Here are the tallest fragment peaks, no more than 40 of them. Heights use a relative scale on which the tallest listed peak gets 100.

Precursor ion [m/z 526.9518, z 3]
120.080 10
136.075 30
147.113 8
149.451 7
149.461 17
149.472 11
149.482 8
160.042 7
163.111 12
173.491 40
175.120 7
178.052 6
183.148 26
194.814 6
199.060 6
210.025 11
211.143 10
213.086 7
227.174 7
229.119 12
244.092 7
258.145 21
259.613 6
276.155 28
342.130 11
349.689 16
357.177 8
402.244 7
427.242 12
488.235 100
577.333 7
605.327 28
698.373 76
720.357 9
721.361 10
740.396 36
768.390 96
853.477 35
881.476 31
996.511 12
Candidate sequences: no peptide assigned
Measured neutral mass: 1577.834 Da

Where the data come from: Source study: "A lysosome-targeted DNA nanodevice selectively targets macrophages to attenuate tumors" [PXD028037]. Sample from Mus musculus. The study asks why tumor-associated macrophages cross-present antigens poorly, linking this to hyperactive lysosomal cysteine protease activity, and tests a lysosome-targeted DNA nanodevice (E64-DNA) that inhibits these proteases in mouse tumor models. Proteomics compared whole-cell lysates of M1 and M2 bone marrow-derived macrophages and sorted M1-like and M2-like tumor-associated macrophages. Enzyme used for proteolysis: trypsin. Spectra were recorded on Orbitrap Fusion Lumos using HCD fragmentation.